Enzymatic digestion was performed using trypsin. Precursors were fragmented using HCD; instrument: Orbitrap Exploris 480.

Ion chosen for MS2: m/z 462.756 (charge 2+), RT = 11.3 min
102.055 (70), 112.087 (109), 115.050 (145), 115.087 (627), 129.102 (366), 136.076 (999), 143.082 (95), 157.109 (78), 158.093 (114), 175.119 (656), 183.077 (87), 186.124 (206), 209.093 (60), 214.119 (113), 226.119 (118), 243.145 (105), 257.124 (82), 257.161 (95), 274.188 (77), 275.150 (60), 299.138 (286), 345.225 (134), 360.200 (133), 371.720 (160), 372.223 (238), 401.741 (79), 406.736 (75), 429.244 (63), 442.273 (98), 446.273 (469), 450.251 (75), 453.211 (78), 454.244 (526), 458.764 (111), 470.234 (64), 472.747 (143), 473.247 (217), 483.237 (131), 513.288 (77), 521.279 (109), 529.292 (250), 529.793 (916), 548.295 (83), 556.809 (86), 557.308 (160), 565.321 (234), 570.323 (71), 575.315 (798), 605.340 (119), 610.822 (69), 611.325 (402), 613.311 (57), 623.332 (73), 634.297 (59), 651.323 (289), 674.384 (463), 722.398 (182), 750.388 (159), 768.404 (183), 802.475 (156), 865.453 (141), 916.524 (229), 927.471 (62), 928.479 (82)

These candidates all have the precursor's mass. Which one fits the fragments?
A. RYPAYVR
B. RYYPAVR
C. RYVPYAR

Answer: B
b and y ions matched in the spectrum: 6 for A, 9 for B and 4 for C.

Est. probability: 99%
Ions assigned: 136.076 (immonium Y); 175.119 (y1); 454.244 (precursor-NH3++); 651.323 (b5); 768.404 (y6); 722.398 (a6); 750.388 (b6); 345.225 (y3); 483.237 (b3); 605.340 (y5); 158.093 (y1-NH3); 112.087 (immonium R-NH3); 442.273 (y4); 257.161 (y2-NH3); 157.109 (y1-H2O); 274.188 (y2); 623.332 (a5); 634.297 (b5-NH3)